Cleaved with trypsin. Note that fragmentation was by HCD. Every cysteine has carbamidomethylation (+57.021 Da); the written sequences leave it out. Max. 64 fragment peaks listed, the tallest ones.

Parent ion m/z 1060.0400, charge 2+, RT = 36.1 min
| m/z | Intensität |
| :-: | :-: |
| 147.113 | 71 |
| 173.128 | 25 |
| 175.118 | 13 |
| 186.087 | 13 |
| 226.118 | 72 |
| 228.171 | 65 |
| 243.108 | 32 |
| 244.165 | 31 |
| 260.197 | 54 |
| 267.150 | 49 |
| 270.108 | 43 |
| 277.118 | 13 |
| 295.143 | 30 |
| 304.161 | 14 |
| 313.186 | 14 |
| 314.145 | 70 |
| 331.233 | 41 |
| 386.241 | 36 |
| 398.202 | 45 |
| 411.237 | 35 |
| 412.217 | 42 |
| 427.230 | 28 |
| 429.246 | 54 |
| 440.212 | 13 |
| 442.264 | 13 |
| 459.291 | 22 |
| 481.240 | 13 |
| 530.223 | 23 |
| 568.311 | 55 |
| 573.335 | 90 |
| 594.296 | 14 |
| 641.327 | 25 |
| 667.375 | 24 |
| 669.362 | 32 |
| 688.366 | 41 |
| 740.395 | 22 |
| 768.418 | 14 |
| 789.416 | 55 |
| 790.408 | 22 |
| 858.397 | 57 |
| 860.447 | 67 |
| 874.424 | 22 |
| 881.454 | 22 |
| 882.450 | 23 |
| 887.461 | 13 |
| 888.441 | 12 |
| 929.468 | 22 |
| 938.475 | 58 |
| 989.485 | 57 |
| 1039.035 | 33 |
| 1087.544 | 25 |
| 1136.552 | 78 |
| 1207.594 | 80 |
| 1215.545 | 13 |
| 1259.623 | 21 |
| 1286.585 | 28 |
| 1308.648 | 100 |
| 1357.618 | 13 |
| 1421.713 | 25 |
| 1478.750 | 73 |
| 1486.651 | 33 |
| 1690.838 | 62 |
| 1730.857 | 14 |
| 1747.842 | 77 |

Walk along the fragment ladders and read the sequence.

The precursor at m/z 1060.0400 with charge 2+ has a neutral mass of 2118.065 Da.

The y ladder begins at 19.018 (water plus a proton) and is read from the C-terminus:
y1 147.113: +128.095 = K
y2 260.197: +113.084 = L/I
y3 331.233: +71.036 = A
y4 459.291: +128.058 = Q
y5 573.335: +114.044 = N
y6 688.366: +115.031 = D
y7 789.416: +101.050 = T
y8 860.447: +71.031 = A
y9 989.485: +129.038 = E
y10 1136.552: +147.067 = F
y11 1207.594: +71.042 = A
y12 1308.648: +101.054 = T
y13 1421.713: +113.065 = L/I
y14 1478.750: +57.037 = G
y16 1690.838: +212.088 = possibly D + P (order not shown)
y17 1747.842: +57.004 = G
From the end of the y ladder to the whole peptide (MH+): 371.23 = unidentified residues

b-ion ladder, read starting at the N-terminus, from a single proton (1.007):
b ion 429.246: +428.239 = unidentified residues
b ion 641.327: +212.081 = possibly D + P (order not shown)
b ion 1259.623: +618.296 = unidentified residues

Result: <371.23>G<212.081>GLTAFEATDNQALK, incomplete where a mass is shown. Leu and Ile weigh the same, so both are written L.

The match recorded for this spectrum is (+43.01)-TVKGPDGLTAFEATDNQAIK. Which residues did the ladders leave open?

371.23 = (+43.01)-TVK (calculated 371.217)
212.081 = PD (calculated 212.080)
Calculated mass 2118.059 Da; observed 2118.065 Da.

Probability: 99%
Annotated peaks:
147.113 y_1
260.197 y_2
331.233 y_3
459.291 y_4
573.335 y_5
688.366 y_6
789.416 y_7
860.447 y_8
989.485 y_9
1136.552 y_10
1207.594 y_11
1308.648 y_12
1421.713 y_13
1478.750 y_14
1690.838 y_16
1747.842 y_17
874.424 y_17^2+
938.475 y_18^2+
429.246 b_4
641.327 b_6
1259.623 b_12
442.264 y_4-17
1730.857 y_17-17
929.468 y_18-18^2+
226.118 b_2-18
411.237 b_4-18
412.217 b_4-17
228.171 VK internal
243.108 NQ internal
270.108 GPD internal
277.118 FE internal
313.186 QAI internal
314.145 NQA internal
398.202 KGPD internal
427.230 NQAI internal